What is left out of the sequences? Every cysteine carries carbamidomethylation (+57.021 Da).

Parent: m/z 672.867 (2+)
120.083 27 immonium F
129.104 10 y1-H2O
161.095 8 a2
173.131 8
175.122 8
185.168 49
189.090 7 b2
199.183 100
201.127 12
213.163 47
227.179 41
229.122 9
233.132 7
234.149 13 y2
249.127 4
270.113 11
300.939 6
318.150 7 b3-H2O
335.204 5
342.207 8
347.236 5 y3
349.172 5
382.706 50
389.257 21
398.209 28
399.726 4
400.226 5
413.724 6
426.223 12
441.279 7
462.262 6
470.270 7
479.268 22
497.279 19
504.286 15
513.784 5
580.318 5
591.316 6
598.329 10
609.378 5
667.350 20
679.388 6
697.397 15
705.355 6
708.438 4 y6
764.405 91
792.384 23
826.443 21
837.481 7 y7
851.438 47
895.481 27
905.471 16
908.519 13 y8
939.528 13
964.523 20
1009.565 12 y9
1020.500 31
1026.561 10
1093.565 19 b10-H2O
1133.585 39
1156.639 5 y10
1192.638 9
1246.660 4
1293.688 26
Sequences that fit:
1. TSFTAEVYVLSK (0.90)
Chemical formula: C62H97N13O20 | Theoretical neutral mass: 1343.6973 Da | Explained intensity: 12% | Bond coverage: 7 of 11 | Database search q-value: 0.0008 | Protein match: Elongation factor Tu (tuf, A0A1D2KGU1) | Taxon: Brochothrix thermosphacta | Precursor neutral mass: 1343.719 Da | Cleavage: one end was not made by the enzyme

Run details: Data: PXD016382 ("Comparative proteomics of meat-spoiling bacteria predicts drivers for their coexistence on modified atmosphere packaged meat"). Sample conditions: material: bacterial cells; medium: meat simulation medium; time: exponential growth phase. Digest: trypsin. The fragmentation method was HCD, and the measurements were made on Q Exactive HF-X.